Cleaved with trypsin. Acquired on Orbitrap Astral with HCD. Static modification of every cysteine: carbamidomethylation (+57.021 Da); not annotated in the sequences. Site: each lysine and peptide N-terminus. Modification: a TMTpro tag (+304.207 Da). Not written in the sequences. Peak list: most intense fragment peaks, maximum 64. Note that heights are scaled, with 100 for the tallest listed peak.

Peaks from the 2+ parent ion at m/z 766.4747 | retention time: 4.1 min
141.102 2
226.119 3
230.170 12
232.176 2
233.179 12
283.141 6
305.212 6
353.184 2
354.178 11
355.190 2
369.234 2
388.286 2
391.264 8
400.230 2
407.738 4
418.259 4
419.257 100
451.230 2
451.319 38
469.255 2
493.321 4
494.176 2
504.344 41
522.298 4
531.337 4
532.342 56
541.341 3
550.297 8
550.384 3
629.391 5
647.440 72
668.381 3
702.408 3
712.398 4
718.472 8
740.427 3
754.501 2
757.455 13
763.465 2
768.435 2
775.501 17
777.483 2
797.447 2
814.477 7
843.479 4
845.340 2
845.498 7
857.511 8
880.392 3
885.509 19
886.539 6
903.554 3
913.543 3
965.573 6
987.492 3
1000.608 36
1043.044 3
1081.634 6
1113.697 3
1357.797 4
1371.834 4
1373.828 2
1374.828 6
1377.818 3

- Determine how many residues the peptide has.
  Residues: 9.

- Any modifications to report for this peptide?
  None.

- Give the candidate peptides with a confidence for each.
  NIPQGAPVK (99%)

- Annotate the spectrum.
  y1 +K at 451.319, y2 +V at 550.384, y3 +P at 647.440, y4 +A at 718.472, y5 +G at 775.501, y6 +Q at 903.554, y7 +P at 1000.608, y8 +I at 1113.697, b1 +N at 419.257, b2 +I at 532.342, b3 +P at 629.391, b4 +Q at 757.455, b5 +G at 814.477, b6 +A at 885.509, b8 +PV at 1081.634, y6-NH3 at 886.539, b4-NH3 at 740.427, b5-NH3 at 797.447, a1 at 391.264, a2 at 504.344, a6 at 857.511, int(PQ) at 226.119, int(PQG) at 283.141, int(PQGA) at 354.178, int(PQGAP) at 451.230, int(PQGAPV) at 550.297, tag ion at 305.212

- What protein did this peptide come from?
  NAD(P) transhydrogenase, mitochondrial (NNT, Q13423), residues 443 to 451.

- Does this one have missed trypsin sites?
  Zero missed sites.

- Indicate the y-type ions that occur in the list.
  y1, y2, y3, y4, y5, y6, y7 and y8.